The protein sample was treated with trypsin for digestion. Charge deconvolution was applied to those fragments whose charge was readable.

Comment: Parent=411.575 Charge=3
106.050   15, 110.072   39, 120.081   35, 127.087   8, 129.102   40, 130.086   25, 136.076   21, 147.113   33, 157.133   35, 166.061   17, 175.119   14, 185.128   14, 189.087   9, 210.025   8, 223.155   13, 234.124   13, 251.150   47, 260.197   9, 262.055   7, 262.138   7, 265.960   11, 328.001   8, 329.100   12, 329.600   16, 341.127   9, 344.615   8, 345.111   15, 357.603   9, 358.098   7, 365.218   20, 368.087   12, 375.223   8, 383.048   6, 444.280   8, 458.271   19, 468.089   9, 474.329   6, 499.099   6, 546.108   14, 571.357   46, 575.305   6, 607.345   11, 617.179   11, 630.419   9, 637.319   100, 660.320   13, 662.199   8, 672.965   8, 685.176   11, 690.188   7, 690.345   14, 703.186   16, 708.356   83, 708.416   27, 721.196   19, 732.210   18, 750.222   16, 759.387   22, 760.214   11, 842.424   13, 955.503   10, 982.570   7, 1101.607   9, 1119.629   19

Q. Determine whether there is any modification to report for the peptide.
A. Negative.

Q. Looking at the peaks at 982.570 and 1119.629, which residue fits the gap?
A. Gap: 137.059 | Match: histidine (H) | Residue mass: 137.059

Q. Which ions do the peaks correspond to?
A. 110.072 = imm. H, 129.102 = y1-H2O, 130.086 = y1-NH3, 147.113 = y1, 223.155 = a2, 251.150 = b2, 260.197 = y2, 474.329 = y4, 630.419 = y6, 660.320 = b6, 759.387 = b7, 955.503 = b9-H2O, 982.570 = y9, 1101.607 = y10-H2O, 1119.629 = y10

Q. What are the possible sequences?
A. LHTNHGVITLK
Estimated confidence: near certain, 99%